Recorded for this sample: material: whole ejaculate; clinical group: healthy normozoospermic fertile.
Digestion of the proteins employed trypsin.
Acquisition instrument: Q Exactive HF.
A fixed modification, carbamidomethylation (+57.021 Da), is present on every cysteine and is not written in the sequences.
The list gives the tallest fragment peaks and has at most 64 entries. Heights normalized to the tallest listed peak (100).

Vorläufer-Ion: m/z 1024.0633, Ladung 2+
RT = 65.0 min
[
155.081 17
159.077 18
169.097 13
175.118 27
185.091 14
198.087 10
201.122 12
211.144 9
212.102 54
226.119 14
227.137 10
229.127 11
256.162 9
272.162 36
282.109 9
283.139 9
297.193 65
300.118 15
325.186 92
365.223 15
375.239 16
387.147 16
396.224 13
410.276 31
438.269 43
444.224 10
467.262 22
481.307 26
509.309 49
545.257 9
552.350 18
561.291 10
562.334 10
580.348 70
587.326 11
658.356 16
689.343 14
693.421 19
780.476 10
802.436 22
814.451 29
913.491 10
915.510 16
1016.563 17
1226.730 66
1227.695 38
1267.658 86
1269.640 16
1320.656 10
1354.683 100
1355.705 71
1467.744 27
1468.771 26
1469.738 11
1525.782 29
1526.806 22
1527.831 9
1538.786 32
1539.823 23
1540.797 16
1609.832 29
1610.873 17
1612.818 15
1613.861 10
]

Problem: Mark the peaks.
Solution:
175.118: y1
444.224: y4
545.257: y5
658.356: y6
814.451: y8
1267.658: y12
1354.683: y13
1609.832: y16
155.081: b2
212.102: b3
325.186: b4
438.269: b5
509.309: b6
580.348: b7
693.421: b8
780.476: b9
562.334: b7-H2O
297.193: a4
410.276: a5
552.350: a7
159.077: internal TG
185.091: internal SP
201.122: internal IS
226.119: internal PQ
256.162: internal LAA
272.162: internal AIS

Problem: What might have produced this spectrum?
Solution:
#1 PGGLLAAISPQEVGVLTGPDR (confidence 99%)

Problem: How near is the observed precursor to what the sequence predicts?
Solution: Calculated m/z 1024.0628 implies an error of +0.5 ppm.

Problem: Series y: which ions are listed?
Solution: y1, y4, y5, y6, y8, y12, y13 and y16.